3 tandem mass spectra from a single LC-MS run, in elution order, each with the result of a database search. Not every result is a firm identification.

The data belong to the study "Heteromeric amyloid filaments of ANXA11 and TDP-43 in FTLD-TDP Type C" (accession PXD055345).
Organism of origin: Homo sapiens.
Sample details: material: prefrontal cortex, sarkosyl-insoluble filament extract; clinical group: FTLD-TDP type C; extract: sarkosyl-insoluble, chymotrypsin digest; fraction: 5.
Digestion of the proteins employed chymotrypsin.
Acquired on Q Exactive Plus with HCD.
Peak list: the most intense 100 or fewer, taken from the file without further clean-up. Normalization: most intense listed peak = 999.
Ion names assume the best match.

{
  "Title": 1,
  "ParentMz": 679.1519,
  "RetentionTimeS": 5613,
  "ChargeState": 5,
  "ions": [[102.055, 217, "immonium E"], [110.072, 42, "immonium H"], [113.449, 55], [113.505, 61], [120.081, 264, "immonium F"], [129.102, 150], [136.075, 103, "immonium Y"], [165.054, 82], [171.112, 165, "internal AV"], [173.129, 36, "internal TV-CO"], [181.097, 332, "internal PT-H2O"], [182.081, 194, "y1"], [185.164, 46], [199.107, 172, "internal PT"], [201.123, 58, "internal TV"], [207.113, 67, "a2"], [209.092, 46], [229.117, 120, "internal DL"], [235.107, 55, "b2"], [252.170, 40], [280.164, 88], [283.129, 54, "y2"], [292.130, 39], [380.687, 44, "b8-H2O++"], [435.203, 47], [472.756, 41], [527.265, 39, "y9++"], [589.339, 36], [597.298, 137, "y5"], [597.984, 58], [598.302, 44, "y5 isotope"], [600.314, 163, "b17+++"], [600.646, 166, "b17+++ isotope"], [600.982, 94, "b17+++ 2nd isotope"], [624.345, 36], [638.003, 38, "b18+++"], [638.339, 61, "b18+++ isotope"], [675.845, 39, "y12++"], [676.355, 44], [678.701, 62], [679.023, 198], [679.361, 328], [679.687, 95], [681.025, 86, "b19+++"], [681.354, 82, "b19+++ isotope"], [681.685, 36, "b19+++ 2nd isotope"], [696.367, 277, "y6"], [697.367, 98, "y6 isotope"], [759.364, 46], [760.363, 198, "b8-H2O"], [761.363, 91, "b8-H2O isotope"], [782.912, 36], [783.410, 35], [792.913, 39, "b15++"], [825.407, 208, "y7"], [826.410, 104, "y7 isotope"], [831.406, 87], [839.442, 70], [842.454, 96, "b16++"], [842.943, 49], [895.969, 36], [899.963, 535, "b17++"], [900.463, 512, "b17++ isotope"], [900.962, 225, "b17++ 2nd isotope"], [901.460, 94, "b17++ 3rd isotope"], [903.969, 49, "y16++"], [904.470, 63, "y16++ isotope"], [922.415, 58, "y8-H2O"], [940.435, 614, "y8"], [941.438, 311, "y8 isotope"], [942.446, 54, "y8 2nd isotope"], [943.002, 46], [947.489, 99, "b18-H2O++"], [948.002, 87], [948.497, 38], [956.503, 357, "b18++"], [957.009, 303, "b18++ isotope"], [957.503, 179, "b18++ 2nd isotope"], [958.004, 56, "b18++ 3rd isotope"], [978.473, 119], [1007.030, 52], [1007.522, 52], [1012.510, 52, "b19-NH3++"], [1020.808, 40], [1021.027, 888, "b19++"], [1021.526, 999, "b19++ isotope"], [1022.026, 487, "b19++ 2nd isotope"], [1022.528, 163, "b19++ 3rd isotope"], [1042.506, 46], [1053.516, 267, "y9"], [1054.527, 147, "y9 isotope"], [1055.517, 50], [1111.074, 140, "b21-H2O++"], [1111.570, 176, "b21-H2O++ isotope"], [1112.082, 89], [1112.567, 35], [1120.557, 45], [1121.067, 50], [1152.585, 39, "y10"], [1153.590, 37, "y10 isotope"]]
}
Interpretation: FSETGAGKHVPRAVFVDLEPTVIDEVRTGTY with an M+1 precursor (99%)
Neutral mass: 3390.723 Da (M+1 peak)
Residues the ladder does not order: F1-S2, E3-F15, P20-T21, R27-G29

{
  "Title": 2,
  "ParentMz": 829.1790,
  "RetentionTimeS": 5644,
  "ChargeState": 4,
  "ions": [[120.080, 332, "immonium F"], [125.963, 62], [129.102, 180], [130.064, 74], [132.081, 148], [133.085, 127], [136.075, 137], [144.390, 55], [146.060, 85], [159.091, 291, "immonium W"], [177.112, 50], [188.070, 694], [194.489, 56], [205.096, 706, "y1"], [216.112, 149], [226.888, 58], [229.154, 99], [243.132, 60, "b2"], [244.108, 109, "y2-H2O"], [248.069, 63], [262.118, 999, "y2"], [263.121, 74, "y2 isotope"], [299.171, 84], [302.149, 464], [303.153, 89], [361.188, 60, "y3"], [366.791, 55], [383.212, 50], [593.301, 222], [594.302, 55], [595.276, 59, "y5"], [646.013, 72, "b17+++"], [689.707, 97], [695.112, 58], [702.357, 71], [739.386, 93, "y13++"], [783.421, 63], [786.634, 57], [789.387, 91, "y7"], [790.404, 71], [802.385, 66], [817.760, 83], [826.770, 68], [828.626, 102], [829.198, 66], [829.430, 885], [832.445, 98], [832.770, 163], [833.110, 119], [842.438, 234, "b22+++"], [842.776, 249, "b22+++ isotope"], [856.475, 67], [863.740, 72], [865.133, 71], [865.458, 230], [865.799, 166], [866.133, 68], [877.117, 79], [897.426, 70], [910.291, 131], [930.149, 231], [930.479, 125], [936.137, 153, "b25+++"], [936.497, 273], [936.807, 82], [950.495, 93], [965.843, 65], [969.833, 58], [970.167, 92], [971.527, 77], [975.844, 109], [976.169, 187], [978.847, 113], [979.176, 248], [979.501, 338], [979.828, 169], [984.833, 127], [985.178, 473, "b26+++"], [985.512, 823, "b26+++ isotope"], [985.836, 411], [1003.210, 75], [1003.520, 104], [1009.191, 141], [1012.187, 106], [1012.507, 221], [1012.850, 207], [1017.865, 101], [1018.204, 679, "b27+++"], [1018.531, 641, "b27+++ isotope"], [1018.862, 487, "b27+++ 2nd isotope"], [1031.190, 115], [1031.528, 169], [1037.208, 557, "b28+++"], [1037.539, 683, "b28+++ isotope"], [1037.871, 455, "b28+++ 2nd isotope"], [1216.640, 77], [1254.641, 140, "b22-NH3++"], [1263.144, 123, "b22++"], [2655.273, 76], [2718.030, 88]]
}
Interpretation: IETDPAN[+0.9840]RDRRTPITVVKQGFEPPSFVGW (25%); else IETDPANRDRRTPITVVKQ[+0.9840]GFEPPSFVGW (5%)
The peaks do not settle the modification site.
Neutral mass: 3312.687 Da

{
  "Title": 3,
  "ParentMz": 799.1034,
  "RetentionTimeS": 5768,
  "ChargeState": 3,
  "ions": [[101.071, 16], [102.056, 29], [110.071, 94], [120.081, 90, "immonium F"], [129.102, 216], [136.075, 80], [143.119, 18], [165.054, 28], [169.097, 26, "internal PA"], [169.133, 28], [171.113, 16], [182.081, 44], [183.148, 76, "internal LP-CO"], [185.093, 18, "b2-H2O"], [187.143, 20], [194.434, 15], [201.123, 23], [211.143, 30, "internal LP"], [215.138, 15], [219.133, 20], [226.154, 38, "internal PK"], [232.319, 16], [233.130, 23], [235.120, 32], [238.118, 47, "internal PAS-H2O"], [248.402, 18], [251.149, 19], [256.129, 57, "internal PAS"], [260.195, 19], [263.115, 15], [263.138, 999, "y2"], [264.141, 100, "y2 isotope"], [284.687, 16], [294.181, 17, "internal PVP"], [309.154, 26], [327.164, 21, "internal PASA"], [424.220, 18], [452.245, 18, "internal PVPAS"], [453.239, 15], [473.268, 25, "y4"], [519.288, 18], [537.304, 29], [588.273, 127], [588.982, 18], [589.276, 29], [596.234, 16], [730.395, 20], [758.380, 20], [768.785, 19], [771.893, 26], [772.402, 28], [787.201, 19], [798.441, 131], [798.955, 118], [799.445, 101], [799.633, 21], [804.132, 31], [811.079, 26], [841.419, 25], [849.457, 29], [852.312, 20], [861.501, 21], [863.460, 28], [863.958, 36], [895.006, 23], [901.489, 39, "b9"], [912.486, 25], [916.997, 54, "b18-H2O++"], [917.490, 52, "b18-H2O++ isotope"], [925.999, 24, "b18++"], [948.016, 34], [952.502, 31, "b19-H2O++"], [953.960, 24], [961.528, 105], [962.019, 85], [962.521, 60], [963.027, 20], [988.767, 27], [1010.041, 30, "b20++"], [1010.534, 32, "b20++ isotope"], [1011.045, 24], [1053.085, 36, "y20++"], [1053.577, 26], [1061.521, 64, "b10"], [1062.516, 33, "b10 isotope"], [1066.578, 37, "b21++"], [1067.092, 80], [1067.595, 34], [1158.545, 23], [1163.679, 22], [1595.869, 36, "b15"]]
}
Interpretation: TTSPKSSVLC[+57.0215]PKLPVPASAPIPF with an M+1 precursor (90%)
Neutral mass: 2394.288 Da (M+1 peak)
Residues the ladder does not order: T1-S3, P4-L9, P11-V15, P16-S18, P22-F23